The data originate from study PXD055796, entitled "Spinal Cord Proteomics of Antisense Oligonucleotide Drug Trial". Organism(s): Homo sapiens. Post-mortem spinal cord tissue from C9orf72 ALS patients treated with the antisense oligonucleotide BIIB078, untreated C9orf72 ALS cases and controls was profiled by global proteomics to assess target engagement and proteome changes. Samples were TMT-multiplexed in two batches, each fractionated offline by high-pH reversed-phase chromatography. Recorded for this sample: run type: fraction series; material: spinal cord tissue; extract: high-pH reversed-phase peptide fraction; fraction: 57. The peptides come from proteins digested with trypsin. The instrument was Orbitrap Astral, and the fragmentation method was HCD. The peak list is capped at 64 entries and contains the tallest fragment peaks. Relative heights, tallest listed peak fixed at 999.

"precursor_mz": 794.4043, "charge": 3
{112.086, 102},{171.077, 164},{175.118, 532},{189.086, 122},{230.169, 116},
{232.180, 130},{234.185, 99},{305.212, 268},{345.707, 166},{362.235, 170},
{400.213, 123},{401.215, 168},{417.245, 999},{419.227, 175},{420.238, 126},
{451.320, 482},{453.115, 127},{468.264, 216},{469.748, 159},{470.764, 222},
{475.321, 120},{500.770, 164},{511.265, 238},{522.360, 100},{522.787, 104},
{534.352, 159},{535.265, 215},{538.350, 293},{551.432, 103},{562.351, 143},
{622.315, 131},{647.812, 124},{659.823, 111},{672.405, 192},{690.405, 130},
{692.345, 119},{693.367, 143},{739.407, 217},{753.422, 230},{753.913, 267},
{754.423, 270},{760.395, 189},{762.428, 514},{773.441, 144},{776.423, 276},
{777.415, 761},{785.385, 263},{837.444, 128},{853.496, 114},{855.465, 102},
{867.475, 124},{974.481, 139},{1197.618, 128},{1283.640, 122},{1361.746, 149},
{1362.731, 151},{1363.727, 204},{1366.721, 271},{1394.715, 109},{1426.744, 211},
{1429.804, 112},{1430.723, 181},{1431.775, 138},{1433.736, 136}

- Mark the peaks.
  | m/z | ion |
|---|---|
| 451.320 | y1 |
| 538.350 | y2 |
| 754.423 | y4 |
| 853.496 | y5 |
| 362.235 | b1 |
| 475.321 | b2 |
| 562.351 | b3 |
| 690.405 | b4 |
| 837.444 | b5 |
| 1197.618 | b9 |
| 672.405 | b4-H2O |
| 773.441 | b5-CH4SO |
| 534.352 | a3 |
| 305.212 | whole tag |

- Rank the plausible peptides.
  [TMTpro]-GLSQM[Oxidation]TTSADTDVDTSK[TMTpro]
Posterior probability: 99%

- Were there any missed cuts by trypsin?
  Missed cleavages: none.

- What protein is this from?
  Beta-adducin (ADD2, P35612), residues 665 to 681.

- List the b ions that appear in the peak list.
  b1, b2, b3, b4, b5 and b9.

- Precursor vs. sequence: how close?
  Calculation gives m/z 794.4048, hence an error of -0.6 ppm.